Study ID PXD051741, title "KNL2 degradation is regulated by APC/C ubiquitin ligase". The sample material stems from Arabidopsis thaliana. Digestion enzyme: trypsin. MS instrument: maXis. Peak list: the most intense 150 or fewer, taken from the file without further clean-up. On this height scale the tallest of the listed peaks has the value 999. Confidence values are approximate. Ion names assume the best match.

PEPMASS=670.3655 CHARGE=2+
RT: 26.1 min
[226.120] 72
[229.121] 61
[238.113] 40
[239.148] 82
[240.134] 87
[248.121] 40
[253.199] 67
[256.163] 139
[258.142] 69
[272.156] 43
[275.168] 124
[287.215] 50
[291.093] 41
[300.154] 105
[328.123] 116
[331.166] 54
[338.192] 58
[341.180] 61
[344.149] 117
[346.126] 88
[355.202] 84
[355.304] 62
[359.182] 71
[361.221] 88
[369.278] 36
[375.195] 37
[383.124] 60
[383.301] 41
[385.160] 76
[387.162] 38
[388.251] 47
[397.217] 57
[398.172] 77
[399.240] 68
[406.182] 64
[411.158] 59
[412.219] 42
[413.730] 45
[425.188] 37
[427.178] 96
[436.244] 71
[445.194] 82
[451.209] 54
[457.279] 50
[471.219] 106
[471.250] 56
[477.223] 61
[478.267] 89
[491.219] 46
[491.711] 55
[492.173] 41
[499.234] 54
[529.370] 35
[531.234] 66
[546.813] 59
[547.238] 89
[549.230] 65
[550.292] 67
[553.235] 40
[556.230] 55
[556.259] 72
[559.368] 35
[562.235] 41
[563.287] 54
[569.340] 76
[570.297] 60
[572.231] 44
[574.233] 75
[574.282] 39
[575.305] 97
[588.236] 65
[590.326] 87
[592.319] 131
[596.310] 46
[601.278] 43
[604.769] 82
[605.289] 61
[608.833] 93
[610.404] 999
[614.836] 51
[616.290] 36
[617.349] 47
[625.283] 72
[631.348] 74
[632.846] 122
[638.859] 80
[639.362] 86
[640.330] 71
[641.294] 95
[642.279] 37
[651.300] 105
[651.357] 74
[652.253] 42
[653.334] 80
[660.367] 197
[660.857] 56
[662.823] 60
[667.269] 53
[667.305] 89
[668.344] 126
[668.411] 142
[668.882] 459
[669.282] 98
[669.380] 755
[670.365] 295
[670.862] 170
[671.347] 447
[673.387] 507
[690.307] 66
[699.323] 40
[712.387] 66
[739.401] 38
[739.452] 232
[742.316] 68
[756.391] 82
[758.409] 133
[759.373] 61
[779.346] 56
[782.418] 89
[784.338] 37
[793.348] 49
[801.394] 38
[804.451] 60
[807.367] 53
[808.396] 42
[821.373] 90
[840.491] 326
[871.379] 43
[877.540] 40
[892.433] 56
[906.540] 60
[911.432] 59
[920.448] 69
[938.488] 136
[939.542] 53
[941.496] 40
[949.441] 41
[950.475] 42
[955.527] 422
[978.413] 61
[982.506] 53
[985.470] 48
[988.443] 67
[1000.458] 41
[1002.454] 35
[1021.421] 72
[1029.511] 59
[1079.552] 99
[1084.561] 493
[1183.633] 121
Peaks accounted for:
610.404 → y5
739.452 → y6
840.491 → y7
955.527 → y8
478.267 → y8++
1084.561 → y9
1183.633 → y10
592.319 → y10++
256.163 → b3
601.278 → b6
361.221 → y6-H2O++
938.488 → y8-NH3
632.846 → y11-H2O++
670.365 → parent++
346.126 → int EDT
445.194 → int VEDT
670.862 → parent++ isotope
Proposed peptides:
- GVVEDTEPPLKR (0.99)
Calculated mass: 1338.7143 Da
Mass error: +1.6 ppm
Bonds covered: 6 of 11
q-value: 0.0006
Measured neutral mass: 1338.716 Da